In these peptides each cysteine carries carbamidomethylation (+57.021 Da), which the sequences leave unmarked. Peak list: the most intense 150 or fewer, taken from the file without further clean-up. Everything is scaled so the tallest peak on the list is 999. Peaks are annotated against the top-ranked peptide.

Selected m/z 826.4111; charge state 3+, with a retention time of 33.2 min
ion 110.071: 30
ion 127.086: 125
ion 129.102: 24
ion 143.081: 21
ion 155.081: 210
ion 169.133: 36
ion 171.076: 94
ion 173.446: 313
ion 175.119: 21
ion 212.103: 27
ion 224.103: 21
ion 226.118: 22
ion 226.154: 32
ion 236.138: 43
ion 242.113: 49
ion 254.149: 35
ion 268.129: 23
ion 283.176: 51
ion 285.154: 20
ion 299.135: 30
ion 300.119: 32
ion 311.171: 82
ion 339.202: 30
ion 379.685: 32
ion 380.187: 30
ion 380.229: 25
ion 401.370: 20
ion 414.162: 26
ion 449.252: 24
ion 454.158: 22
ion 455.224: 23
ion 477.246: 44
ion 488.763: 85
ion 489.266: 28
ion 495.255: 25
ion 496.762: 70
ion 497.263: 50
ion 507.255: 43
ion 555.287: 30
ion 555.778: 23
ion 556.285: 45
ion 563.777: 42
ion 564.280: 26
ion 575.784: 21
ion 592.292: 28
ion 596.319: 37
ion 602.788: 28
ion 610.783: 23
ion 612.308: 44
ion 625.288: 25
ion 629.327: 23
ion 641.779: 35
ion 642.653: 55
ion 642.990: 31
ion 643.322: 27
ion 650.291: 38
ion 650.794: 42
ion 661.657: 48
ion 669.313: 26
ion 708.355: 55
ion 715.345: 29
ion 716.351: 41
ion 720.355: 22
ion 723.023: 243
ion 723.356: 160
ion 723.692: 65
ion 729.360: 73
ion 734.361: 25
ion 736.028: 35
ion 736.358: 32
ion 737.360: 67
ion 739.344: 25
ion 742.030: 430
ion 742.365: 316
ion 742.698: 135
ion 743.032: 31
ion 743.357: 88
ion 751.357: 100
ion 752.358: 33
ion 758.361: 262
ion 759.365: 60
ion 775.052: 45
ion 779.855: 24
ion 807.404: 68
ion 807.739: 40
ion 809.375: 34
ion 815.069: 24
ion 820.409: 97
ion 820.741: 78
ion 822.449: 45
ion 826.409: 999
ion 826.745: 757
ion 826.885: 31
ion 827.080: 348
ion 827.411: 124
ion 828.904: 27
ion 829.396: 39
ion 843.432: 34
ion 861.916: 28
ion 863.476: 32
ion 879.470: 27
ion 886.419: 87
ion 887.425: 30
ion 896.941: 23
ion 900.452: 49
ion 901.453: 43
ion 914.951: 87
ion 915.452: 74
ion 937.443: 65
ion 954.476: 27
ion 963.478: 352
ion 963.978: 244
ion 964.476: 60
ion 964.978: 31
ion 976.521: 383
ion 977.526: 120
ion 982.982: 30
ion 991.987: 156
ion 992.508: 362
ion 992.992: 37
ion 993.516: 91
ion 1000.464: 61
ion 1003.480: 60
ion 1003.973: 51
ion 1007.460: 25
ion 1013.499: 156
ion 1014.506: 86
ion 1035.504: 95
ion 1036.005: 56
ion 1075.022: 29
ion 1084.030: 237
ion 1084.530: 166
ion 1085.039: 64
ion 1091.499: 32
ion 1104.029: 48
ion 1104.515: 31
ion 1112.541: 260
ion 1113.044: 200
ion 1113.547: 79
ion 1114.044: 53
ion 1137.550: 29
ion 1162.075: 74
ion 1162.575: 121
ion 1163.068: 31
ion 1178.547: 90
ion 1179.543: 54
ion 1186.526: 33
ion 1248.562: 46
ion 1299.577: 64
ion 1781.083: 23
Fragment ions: 175.119 y1 +R, 555.287 y5, 612.308 y6 +G, 822.449 y8 +PI, 879.470 y9 +G, 976.521 y10 +P, 488.763 y10 2+, 629.327 y13 2+ +SGH, 708.355 y15 2+ +GT, 914.951 y19 2+, 963.478 y20 2+ +P, 991.987 y21 2+ +G, 1035.504 y22 2+ +S, 1084.030 y23 2+ +P, 1112.541 y24 2+ +G, 742.030 y24 3+, 1162.075 y25 2+ +V, 775.052 y25 3+, 807.404 y26 3+ +P, 155.081 b2 +GP, 254.149 b3 +V, 311.171 b4 +G, 495.255 b6 +PS, 751.357 b17 2+, 1075.022 b24 2+, 954.476 y20-H2O 2+, 982.982 y21-H2O 2+, 1104.029 y24-NH3 2+, 236.138 b3-H2O, 477.246 b6-H2O, 127.086 a2, 226.154 a3, 283.176 a4, 820.409 parent-H2O 3+, 826.409 parent 3+, 224.103 GPS-H2O internal, 242.113 GPS internal, 268.129 GPP(ox) internal, 299.135 GPSG internal, 110.071 immonium H, 489.266 y10 2+ isotope, 742.365 y24 3+ isotope, 742.698 y24 3+ 2nd isotope, 743.032 y24 3+ 3rd isotope, 807.739 y26 3+ isotope, 820.741 parent-H2O 3+ isotope, 826.745 parent 3+ isotope, 827.080 parent 3+ 2nd isotope, 827.411 parent 3+ 3rd isotope, 915.452 y19 2+ isotope, 963.978 y20 2+ isotope, 964.476 y20 2+ 2nd isotope, 964.978 y20 2+ 3rd isotope, 977.526 y10 isotope, 1036.005 y22 2+ isotope, 1084.530 y23 2+ isotope, 1085.039 y23 2+ 2nd isotope, 1113.044 y24 2+ isotope, 1113.547 y24 2+ 2nd isotope, 1114.044 y24 2+ 3rd isotope, 1162.575 y25 2+ isotope, 1163.068 y25 2+ 2nd isotope
Proposed peptide: GPVGPSGPP(ox)GKDGTSGHPGPIGP(ox)P(ox)GPR, probability 35% or GPVGPSGPP(ox)GKDGTSGHPGPIGPP(ox)GP(ox)R, probability 25%
These differ only in where the modification sits.
Measured neutral mass: 2476.211 Da

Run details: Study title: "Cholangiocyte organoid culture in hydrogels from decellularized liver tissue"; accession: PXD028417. Species of origin: Homo sapiens. Human intrahepatic cholangiocyte organoids were grown in hydrogels made from decellularized human liver extracellular matrix or in mouse tumor-derived basement membrane extract. Cells were labelled with heavy SILAC amino acids so that cell-produced proteins could be separated from hydrogel-derived ECM, and cell-free hydrogels served as negative controls. The sample: run type: medium control; material: liver extracellular matrix hydrogel without cells; medium: human liver extracellular matrix hydrogel. Proteolysis: trypsin. Which instrument and fragmentation? Orbitrap Fusion and HCD.